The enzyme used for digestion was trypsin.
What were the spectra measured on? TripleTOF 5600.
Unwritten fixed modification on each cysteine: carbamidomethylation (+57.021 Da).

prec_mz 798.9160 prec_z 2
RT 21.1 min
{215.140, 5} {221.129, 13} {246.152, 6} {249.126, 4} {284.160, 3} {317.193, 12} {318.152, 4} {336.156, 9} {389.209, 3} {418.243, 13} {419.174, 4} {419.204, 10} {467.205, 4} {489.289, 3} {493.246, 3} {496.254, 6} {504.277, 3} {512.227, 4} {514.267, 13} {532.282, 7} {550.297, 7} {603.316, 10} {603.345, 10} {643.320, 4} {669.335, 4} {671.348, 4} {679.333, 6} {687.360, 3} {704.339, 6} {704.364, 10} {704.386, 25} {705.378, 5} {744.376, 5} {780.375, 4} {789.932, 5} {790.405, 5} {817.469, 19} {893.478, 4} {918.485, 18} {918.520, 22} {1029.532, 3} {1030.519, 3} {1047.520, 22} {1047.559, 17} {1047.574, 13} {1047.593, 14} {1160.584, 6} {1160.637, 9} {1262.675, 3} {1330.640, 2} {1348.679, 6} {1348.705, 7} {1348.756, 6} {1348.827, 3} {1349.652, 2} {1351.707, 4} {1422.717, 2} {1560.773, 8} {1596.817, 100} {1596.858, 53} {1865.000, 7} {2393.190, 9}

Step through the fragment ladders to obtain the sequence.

With m/z 798.9160 and charge 2+, the precursor has a neutral mass of 1595.817 Da.

The y ladder begins at 19.018 (water plus a proton) and is read from the C-terminus:
y2 246.152: +227.134 = perhaps A + R, or L/I + N, or Q + V (order unknown)
y3 317.193: +71.041 = A
y4 418.243: +101.050 = T
y6 603.316: +185.073 = perhaps A + N, or G + Q (order unknown)
y7 704.364: +101.048 = T
y9 918.485: +214.121 = perhaps L/I + T (order unknown)
y? 1348.705: +430.220 = residues not identified by this step
Subtract the last y ion from the whole peptide (MH+): 248.12 = perhaps F + T (order unknown)

b series | from N-terminus | start H+ (1.007):
b2 249.126: +248.119 = perhaps F + T (order unknown)
b3 336.156: +87.030 = S
b5 550.297: +214.141 = perhaps L/I + T (order unknown)
b6 679.333: +129.036 = E
b7 780.375: +101.042 = T
b8 893.478: +113.103 = L/I
b? 1422.717: +529.239 = residues not identified by this step
Beyond the last b ion, up to the whole peptide (MH+, less water): 156.10 = R

Across the two ladders, b 1422.717 to the complement of y 246.152: 71.04 = A

Combined: {248.119}S{214.141}ETLT{185.073}TAAR. These steps give only the mass of each gap. L = Leu or Ile.

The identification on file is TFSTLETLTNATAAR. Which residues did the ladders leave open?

The gap of 248.119 is TF, calculated 248.116.
The gap of 214.141 is TL, calculated 214.132.
The gap of 185.073 is NA, calculated 185.080.
Whole peptide: calculated 1595.816 Da, measured 1595.817.

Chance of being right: 0.99
Peaks accounted for: 221.129 (a2); 246.152 (y2); 249.126 (b2); 317.193 (y3); 336.156 (b3); 418.243 (y4); 532.282 (b5-H2O); 550.297 (b5); 603.316 (y6); 679.333 (b6); 704.364 (y7); 780.375 (b7); 790.405 (p-NH3 2+); 893.478 (b8); 918.485 (y9); 1029.532 (y10-H2O); 1030.519 (y10-NH3); 1047.559 (y10); 1160.637 (y11); 1348.705 (y13); 1422.717 (b14); 1596.817 (p)